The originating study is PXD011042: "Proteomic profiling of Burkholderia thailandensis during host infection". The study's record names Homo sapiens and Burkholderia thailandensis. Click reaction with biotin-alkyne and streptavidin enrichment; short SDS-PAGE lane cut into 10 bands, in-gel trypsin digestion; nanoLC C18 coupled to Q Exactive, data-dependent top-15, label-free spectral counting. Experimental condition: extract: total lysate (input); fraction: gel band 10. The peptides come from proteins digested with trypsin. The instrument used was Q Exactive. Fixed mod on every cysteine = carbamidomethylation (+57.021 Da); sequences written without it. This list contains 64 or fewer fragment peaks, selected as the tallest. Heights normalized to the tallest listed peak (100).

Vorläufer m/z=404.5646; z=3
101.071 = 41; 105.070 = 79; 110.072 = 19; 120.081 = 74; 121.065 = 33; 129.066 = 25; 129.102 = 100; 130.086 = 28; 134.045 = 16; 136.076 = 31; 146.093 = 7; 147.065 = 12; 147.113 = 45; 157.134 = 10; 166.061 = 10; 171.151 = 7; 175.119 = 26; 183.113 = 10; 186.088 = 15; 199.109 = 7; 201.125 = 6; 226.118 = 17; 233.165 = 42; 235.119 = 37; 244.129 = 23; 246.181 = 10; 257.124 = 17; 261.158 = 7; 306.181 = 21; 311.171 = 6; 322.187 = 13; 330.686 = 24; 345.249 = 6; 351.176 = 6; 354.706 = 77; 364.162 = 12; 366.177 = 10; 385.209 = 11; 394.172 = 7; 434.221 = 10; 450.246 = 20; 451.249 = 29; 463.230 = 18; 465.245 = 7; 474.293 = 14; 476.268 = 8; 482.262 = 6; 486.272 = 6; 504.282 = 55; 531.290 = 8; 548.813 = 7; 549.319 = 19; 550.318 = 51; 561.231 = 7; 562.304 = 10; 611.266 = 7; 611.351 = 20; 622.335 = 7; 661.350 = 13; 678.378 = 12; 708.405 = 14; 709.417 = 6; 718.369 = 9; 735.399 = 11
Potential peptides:
#1 FIKDPHEVVK | 0.99
Modified residues: none; Calculated monoisotopic mass: 1210.6710 Da; Precursor error: +0.8 ppm; Intensity explained: 47%; Cleavages seen: 7 of 9; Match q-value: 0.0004; Precursor neutral mass: 1210.672 Da; Order taken from the database: F1-I2, K3-D4
Peak annotations:
129.102	y1-18
354.706	y6^2
120.081	imm. F
504.282	b4
147.113	y1
233.165	a2
130.086	y1-17
244.129	b4-17^2
306.181	y5^2
611.351	y5
110.072	imm. H
463.230	PHEV internal
474.293	y4
708.405	y6
364.162	PHE internal
366.177	HEV internal
246.181	y2
434.221	b7^2
476.268	y8^2
261.158	b2
465.245	HEVV internal
486.272	b4-18
345.249	y3